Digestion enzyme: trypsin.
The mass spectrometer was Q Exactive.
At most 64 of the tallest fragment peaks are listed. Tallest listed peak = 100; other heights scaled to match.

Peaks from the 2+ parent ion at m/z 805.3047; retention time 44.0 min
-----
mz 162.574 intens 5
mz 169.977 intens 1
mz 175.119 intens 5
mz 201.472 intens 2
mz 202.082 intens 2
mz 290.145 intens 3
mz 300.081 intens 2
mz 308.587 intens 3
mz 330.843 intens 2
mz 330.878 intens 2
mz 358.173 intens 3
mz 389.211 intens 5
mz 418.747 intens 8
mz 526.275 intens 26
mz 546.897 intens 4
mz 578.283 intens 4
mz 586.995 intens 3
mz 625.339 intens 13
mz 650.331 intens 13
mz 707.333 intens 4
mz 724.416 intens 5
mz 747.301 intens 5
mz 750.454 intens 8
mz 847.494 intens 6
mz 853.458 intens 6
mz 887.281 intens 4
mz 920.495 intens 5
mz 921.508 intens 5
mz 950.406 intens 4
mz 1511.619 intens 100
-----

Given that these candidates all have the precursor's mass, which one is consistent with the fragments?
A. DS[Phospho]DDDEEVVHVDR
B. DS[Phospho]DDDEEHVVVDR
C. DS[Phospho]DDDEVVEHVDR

A.

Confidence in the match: very strong
Annotation:
175.119,y(1)
290.145,y(2)
300.081,b(3)-H3PO4
389.211,y(3)
526.275,y(4)
625.339,y(5)
724.416,y(6)
853.458,y(7)
887.281,b(8)-H3PO4